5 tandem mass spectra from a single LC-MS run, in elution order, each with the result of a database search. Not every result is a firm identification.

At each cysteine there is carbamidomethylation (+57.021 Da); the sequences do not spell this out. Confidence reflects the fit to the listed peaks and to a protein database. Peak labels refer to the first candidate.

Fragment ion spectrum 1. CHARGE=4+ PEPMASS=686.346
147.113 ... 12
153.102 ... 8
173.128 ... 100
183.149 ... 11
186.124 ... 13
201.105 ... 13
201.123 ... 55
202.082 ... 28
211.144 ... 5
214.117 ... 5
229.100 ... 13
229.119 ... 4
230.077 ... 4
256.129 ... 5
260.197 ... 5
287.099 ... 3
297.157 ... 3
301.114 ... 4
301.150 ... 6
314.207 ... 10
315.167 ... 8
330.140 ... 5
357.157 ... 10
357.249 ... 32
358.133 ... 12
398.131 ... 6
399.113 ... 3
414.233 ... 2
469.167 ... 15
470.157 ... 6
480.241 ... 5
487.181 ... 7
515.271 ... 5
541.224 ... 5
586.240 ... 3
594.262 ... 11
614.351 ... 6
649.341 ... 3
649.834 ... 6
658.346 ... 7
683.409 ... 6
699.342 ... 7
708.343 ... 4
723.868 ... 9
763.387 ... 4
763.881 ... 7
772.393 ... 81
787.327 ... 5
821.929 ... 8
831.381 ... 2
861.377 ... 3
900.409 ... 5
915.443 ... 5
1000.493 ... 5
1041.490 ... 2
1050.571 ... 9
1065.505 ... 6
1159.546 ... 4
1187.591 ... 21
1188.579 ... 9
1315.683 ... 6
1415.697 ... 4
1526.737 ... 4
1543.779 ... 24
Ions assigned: 147.11: y1 +K; 260.20: y2 +L; 357.25: y3 +P; 683.41: y6 +PTQ; 1050.57: y9 +N[Ammonia-loss]NR; 1315.68: y11 +QH; 658.35: y11++; 723.87: y12++ +M; 1543.78: y13 +P; 772.39: y13++; 821.93: y14++ +V; 1000.49: y18++; 201.12: b2 +SL; 314.21: b3 +L; 614.35: b6 +SNV; 915.44: b9 +EGD; 649.34: y11-H2O++; 649.83: y11-NH3++; 763.39: y13-H2O++; 763.88: y13-NH3++; 173.13: a2; 183.15: int. PL-CO; 186.12: int. NV-CO; 201.11: int. PM-CO; 202.08: int. SN; 211.14: int. PL; 214.12: int. NV; 229.10: int. PM; 229.12: int. VE; 230.08: int. DN; 287.10: int. GDN; 297.16: int. LSN-H2O; 301.11: int. DNA; 301.15: int. SNV; 315.17: int. LSN; 357.16: int. PMQ; 414.23: int. LSNV
Assignment: SLLSNVEGDNAVPMQHN[Ammonia-loss]NRPTQPLK 0.35 / SLLSNVEGDNAVPMQHNN[Ammonia-loss]RPTQPLK 0.35
Positional isomers that this scan does not fully resolve.

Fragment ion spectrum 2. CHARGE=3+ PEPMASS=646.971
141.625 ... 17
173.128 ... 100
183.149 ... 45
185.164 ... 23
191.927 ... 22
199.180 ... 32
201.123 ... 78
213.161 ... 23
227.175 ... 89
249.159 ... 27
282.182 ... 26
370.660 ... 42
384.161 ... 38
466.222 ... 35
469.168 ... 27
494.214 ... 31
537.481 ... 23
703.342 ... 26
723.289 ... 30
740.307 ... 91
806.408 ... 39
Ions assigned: 384.16: y3 +HNN; 740.31: y6 +PMQ; 370.66: y6++; 201.12: b2 +SL; 494.21: y4-H2O; 723.29: y6-NH3; 173.13: a2; 199.18: int. LL-CO; 227.18: int. LL
Assignment: SLLSNVEGDNAVPMQHNN 0.60

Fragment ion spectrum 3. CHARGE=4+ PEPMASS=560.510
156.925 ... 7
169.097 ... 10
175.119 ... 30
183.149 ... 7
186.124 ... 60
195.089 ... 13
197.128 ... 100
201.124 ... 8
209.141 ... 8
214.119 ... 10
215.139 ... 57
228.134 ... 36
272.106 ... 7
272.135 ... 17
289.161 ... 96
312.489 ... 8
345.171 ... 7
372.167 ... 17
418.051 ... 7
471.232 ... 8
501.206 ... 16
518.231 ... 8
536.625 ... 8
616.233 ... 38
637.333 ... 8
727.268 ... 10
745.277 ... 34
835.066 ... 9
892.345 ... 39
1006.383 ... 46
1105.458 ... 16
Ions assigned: 175.12: y1 +R; 289.16: y2 +N; 501.21: y4 +N[Ammonia-loss]D; 616.23: y5 +D; 745.28: y6 +E; 892.35: y7 +F; 1006.38: y8 +N; 1105.46: y9 +V; 272.14: y2-NH3; 727.27: y6-H2O; 215.14: a2; 186.12: int. NV-CO; 195.09: int. GH; 214.12: int. NV; 228.13: int. IN; 372.17: int. HSF; 471.23: int. SFHV
Assignment: EIINVGHSFHVNFEDN[Ammonia-loss]DNR 0.35

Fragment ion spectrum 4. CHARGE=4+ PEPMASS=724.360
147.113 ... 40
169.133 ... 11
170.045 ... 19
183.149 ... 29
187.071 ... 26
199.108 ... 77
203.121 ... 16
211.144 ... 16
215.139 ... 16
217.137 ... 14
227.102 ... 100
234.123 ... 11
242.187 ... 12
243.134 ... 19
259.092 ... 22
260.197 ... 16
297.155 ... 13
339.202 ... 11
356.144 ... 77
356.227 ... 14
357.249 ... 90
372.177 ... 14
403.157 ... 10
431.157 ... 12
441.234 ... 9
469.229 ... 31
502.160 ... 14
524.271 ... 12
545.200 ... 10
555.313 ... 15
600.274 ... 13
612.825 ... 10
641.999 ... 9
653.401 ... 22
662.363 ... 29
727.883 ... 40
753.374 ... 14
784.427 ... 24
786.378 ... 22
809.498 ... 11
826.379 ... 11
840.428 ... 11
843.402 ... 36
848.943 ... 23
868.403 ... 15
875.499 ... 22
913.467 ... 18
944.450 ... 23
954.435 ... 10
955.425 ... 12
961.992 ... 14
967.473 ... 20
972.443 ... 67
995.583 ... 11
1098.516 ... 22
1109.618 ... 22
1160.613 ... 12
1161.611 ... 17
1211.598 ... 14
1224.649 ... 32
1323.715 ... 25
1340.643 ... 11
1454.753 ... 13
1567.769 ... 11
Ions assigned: 147.11: y1 +K; 260.20: y2 +L; 357.25: y3 +P; 653.40: y6 +PAQ; 809.50: y7 +R; 995.58: y8 +W; 1109.62: y9 +N; 555.31: y9++; 1224.65: y10 +D; 612.83: y10++; 1323.72: y11 +V; 662.36: y11++; 1454.75: y12 +M; 727.88: y12++; 784.43: y13++ +L; 848.94: y14++ +E; 913.47: y15++ +E; 961.99: y16++ +P; 242.19: b2 +KL; 356.23: b3 +N; 786.38: b7; 843.40: b8 +G; 972.44: b9 +E; 840.43: y14-NH3++; 339.20: b3-NH3; 826.38: b8-NH3; 954.44: b9-H2O; 955.43: b9-NH3; 944.45: a9; 183.15: int. PL-CO; 187.07: int. GE; 199.11: int. EP-CO; 211.14: int. PL; 215.14: int. EL-CO; 227.10: int. EP; 243.13: int. EL; 259.09: int. EE; 297.16: int. PAQ; 356.14: int. EPE; 372.18: int. EEL; 431.16: int. FN[Ammonia-loss]GE; 469.23: int. PEEL; 600.27: int. PEELM
Assignment: KLNFN[Ammonia-loss]GEGEPEELMVDNWRPAQPLK 0.50 / KLN[Ammonia-loss]FNGEGEPEELMVDNWRPAQPLK 0.20
Positional isomers that this scan does not fully resolve.

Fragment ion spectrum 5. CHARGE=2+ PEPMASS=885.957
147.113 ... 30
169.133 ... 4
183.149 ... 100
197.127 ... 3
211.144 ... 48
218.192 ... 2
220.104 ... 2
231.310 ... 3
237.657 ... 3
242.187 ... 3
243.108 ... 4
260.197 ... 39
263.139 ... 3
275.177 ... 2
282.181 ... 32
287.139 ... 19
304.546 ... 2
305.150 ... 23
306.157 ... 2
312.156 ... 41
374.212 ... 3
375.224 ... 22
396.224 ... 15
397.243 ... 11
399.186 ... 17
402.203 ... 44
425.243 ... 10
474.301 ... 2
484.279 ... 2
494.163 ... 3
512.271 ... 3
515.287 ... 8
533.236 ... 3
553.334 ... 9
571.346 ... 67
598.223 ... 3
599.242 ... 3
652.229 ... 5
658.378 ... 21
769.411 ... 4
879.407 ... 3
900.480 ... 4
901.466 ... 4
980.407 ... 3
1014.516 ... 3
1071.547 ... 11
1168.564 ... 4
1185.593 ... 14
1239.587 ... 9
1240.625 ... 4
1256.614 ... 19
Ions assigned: 147.11: y1 +K; 260.20: y2 +I; 375.22: y3 +D; 571.35: y5 +PV; 658.38: y6 +S; 900.48: y8 +NQ; 1014.52: y9 +N; 1071.55: y10 +G; 1185.59: y11 +N; 1256.61: y12 +A; 305.15: b2 +[Formyl]-LY; 402.20: b3 +P; 515.29: b4 +I; 242.19: y2-H2O; 553.33: y5-H2O; 769.41: y7-NH3; 1168.56: y11-NH3; 287.14: b2-H2O; 374.21: a3; 169.13: int. PV-CO; 183.15: int. PI-CO; 197.13: int. PV; 211.14: int. PI; 243.11: int. NQ; 282.18: int. PIA; 312.16: int. PVD; 396.22: int. PIAN; 399.19: int. SPVD; 425.24: int. PVDI
Assignment: [Formyl]-LYPIANGNNQSPVDIK 0.90
Explained intensity: 89%
Backbone bonds with an ion: 12 of 15

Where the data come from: Sample: Homo sapiens. Proteolysis: trypsin. The fragmentation method was HCD, and the measurements were made on Q Exactive.